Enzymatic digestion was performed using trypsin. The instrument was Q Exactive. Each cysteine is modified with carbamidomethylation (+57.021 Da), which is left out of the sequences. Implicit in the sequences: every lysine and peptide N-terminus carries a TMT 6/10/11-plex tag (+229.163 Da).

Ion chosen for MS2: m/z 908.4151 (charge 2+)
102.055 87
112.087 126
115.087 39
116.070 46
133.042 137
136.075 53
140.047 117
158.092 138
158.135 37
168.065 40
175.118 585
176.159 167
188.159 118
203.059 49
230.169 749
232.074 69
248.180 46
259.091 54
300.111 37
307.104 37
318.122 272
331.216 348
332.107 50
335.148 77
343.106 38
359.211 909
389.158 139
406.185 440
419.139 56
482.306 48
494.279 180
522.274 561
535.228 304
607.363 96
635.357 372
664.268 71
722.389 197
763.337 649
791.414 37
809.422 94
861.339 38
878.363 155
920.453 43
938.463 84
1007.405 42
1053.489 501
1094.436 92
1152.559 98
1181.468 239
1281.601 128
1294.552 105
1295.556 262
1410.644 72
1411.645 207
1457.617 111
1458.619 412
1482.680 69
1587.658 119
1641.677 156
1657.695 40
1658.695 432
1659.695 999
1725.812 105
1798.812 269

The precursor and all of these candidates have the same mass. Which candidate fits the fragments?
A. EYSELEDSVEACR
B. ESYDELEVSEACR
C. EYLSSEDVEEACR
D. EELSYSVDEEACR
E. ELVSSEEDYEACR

Which one? C, EYLSSEDVEEACR. Count of matched b and y ions: 10 for A, 8 for B, 22 for C, 12 for D and 8 for E.

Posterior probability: 0.99
Peak annotations:
- imm E, 102.06
- imm R-NH3, 112.09
- imm C(cam), 133.04
- imm Y, 136.08
- y1-NH3, 158.09
- y1, 175.12
- intact tag, 230.17
- internal AC, 232.07
- internal EE, 259.09
- y2-NH3, 318.12
- a1, 331.22
- internal SED, 332.11
- y2, 335.15
- b1, 359.21
- y3-NH3, 389.16
- y3, 406.19
- internal SSED, 419.14
- a2, 494.28
- b2, 522.27
- y4, 535.23
- a3, 607.36
- b3, 635.36
- y5, 664.27
- b4, 722.39
- y6, 763.34
- b5-H2O, 791.41
- b5, 809.42
- y7-NH3, 861.34
- y7, 878.36
- b6-H2O, 920.45
- b6, 938.46
- y8, 1007.41
- b7, 1053.49
- y9, 1094.44
- b8, 1152.56
- y10, 1181.47
- b9, 1281.60
- y11, 1294.55
- b10, 1410.64
- y12, 1457.62